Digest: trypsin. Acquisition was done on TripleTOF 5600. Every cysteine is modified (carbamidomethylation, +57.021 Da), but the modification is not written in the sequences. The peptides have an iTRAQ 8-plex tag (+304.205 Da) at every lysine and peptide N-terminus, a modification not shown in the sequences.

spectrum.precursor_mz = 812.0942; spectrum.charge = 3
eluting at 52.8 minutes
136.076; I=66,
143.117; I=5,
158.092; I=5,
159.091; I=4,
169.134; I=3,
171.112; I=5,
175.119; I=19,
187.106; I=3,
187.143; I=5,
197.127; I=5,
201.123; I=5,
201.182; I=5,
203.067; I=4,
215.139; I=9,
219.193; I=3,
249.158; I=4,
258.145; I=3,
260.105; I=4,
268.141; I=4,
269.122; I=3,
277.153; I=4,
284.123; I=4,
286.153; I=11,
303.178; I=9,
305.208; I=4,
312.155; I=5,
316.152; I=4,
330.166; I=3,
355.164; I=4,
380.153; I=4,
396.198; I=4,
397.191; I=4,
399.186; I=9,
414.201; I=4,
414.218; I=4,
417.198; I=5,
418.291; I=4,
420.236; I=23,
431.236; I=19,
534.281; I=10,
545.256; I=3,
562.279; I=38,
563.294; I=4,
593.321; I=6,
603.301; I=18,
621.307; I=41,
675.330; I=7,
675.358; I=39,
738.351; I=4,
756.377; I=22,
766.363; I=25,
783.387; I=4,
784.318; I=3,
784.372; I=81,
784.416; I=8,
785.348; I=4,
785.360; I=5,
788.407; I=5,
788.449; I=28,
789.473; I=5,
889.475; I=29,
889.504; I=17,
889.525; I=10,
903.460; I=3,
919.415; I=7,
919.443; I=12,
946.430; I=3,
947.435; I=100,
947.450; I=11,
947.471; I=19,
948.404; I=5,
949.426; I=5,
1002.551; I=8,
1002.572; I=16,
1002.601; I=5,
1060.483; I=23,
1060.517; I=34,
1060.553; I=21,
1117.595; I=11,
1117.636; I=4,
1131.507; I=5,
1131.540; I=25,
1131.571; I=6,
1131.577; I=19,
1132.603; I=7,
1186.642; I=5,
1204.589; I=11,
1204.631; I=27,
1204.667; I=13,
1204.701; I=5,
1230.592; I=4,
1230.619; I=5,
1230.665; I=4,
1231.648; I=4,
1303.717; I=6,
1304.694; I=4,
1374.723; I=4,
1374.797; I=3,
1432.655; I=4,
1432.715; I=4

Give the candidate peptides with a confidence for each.
DNSYYLAVSDLTLLMQQR
Estimated confidence: firm

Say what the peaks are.
175.12 (y1); 303.18 (y2); 431.24 (y3); 562.28 (y4); 675.36 (y5); 788.45 (y6); 889.50 (y7); 1002.57 (y8); 1117.60 (y9); 1204.63 (y10); 1303.72 (y11); 1374.72 (y12); 420.24 (b1); 534.28 (b2); 621.31 (b3); 784.37 (b4); 947.44 (b5); 1060.52 (b6); 1131.57 (b7); 1230.62 (b8); 1432.72 (b10); 158.09 (y1-NH3); 286.15 (y2-NH3); 414.20 (y3-NH3); 545.26 (y4-NH3); 1186.64 (y10-H2O); 603.30 (b3-H2O); 766.36 (b4-H2O); 593.32 (a3); 756.38 (a4); 919.44 (a5); 143.12 (internal-AV-CO); 171.11 (internal-AV); 187.11 (internal-VS); 187.14 (internal-LT-CO); 197.13 (internal-LT-H2O); 203.07 (internal-SD); 215.14 (internal-LT); 249.16 (internal-YL-CO); 258.15 (internal-AVS); 260.11 (internal-MQ); 277.15 (internal-YL); 312.16 (internal-DLT-H2O); 316.15 (internal-SDL); 330.17 (internal-DLT); 417.20 (internal-SDLT); 136.08 (Y immonium)

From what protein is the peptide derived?
Cytochrome P450 family 4 subfamily B member 1 (CYP4B1, A0ABI8AAX3), residues 208 to 225.

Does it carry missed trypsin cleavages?
None.

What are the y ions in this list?
y1, y2, y3, y4, y5, y6, y7, y8, y9, y10, y11 and y12.

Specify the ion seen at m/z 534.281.
The peak at m/z 534.281 comes from b2, that is, the first 2 residues (DN), charge 1+.